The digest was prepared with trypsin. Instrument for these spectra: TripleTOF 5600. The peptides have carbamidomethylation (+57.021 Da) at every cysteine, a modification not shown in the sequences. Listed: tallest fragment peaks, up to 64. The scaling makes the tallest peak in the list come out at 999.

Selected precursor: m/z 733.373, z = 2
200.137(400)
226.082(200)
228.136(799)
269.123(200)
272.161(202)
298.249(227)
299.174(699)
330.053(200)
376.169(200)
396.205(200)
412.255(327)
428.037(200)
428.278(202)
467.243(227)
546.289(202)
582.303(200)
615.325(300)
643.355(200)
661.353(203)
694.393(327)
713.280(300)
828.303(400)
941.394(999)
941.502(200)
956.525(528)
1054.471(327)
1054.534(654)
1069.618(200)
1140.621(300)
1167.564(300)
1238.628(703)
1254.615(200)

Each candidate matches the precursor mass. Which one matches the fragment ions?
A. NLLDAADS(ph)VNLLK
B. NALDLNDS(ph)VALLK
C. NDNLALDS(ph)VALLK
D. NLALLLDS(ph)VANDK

D, NLALLLDS(ph)VANDK.

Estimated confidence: confident, 99%
Marked peaks:
a2	200.137
b2	228.136
b3	299.174
b4	412.255
y5	546.289
y6	713.280
y7	828.303
y8	941.394
y9	1054.471
y11-H3PO4	1140.621
y10	1167.564